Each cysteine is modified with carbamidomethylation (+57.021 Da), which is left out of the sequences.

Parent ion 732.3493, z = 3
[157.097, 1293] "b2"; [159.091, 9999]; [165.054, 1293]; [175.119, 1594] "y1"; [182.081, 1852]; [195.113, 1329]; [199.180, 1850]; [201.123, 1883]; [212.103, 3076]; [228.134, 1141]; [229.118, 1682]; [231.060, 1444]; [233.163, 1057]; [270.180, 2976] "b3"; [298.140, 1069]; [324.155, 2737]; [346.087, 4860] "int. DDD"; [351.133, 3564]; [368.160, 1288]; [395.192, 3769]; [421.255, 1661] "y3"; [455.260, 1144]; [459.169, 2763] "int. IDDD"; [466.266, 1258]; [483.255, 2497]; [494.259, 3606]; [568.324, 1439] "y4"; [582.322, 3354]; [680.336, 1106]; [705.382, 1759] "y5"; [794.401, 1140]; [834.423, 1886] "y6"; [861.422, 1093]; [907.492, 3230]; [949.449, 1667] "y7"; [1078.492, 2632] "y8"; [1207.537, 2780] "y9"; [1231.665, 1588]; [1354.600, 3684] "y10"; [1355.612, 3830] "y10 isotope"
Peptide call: VGIIDDDIFEEDEHFFVR
Probability correct: 0.99
Mods: none | Chemical formula: C100H143N23O33 | Precursor error: +1.9 ppm | Intensity explained: 37% | Bonds covered: 11 of 17 | Precursor neutral mass: 2194.026 Da | Residues the ladder does not order: V1-G2, I4-I8, F16-V17

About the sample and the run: Organism(s): Danio rerio. Sample details: material: whole larvae; time: 6 days post fertilization. Digestion protease: trypsin. Instrument: Q Exactive.